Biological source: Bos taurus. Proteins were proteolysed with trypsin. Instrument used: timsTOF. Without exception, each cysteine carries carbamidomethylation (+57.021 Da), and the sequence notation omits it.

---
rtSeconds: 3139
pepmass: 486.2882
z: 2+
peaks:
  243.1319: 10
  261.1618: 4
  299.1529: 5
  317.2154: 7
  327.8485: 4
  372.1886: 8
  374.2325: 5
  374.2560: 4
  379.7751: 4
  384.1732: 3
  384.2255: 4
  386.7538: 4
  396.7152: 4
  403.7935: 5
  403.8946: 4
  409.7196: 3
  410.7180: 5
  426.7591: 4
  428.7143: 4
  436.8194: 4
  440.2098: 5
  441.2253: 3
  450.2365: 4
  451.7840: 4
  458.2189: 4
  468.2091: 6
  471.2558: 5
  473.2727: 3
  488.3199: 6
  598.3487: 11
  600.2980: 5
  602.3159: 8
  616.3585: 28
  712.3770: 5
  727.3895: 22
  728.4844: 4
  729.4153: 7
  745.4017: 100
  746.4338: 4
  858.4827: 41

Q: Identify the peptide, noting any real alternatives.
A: LLEELGGIK
Confidence: very high

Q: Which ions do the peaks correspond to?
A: 243.13 -> int(LE); 317.22 -> y3+; 374.23 -> y4+; 598.35 -> b5+; 616.36 -> y6+; 712.38 -> b7+; 727.39 -> y7-H2O+; 745.40 -> y7+; 858.48 -> y8+